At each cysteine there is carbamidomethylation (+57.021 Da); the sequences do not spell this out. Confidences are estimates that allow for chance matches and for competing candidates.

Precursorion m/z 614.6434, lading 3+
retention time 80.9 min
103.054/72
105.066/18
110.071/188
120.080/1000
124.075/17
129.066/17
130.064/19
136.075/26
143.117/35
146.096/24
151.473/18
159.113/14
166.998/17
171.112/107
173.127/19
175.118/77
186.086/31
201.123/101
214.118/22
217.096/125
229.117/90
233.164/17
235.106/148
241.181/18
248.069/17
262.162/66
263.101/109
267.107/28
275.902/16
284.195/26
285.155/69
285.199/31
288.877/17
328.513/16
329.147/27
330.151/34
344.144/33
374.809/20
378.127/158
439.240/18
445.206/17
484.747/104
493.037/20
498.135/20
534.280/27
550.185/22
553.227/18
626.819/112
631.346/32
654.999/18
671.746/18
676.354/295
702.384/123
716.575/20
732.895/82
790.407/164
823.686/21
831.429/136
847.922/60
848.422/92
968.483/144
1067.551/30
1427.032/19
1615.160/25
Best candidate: FDDLVNAVHEATNAGIR - 99%
PTMs: none
Theoretical neutral mass: 1840.9068 Da
Precursor error: +0.9 ppm
Cleavages seen: 11 of 16
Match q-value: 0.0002
Protein match: Methionine aminopeptidase 2 (bma-map-2, A0A0H5SJL5)
Neutral mass: 1840.908 Da
Order not fixed by the main ion series: N6-A7, T12-I16
Peak identities: imm. F = 120.08; y13++ = 676.35; imm. H = 110.07; y15++ = 790.41; b3 = 378.13; a2 = 235.11; y9 = 968.48; y8 = 831.43; y7 = 702.38; y12++ = 626.82; b2 = 263.10; int. AV = 171.11; y9++ = 484.75; int. DL-CO = 201.12; y16++ 13C = 848.42; int. DL = 229.12; y14++ = 732.90; y1 = 175.12; int. VNA = 285.16; y16++ = 847.92; int. AV-CO = 143.12; int. DDL = 344.14; y6 = 631.35; int. NA = 186.09; y10 = 1067.55; int. HE = 267.11; y10++ = 534.28; int. VN = 214.12; int. AG = 129.07

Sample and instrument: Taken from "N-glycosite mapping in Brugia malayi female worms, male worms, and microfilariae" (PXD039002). Sample organism: Brugia malayi. Worm lysis in SDS/DTT, FASP trypsin digestion, optional Fbs1-GYR N-glycopeptide enrichment, PNGase F deglycosylation in 18O water; nanoLC C18 (Aurora 25 cm) 180 min gradient, Q Exactive, top-10 stepped-energy HCD, technical triplicates. The sample: material: whole worms; time: adult female; treatment: PNGase F deglycosylation in 18O water; extract: total tryptic peptides (no enrichment). The protease used was trypsin. Mass spectrometer Q Exactive, fragmentation HCD.